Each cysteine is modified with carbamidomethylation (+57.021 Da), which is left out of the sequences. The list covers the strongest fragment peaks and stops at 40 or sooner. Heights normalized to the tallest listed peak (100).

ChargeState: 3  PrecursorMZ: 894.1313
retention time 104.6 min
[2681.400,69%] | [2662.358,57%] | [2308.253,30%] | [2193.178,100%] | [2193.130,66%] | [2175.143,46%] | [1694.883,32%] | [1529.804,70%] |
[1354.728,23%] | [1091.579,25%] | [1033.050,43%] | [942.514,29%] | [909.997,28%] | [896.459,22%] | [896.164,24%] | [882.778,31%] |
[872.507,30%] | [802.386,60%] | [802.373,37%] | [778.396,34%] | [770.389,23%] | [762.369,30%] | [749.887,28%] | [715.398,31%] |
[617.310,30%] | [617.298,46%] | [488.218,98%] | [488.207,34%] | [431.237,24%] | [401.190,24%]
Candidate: DMQLPVNTLLGGLLNDLANAGEGQAR
ID confidence: 0.90
Next best: -
Mods: none; Theoretical neutral mass: 2679.3650 Da; Mass error: +2.6 ppm; Share of listed intensity explained: 38%; Observed mass: 2679.372 Da
Fragment matches:
431.237: y_4
488.218: b_4
617.298: y_6
749.887: y_15++
778.396: y_16++
802.386: y_8
1694.883: b_16
2175.143: y_22-H2O
2193.178: y_22

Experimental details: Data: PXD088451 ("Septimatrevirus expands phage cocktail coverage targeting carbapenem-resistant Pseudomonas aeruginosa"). Proteins were digested with trypsin. Source instrument: timsTOF HT.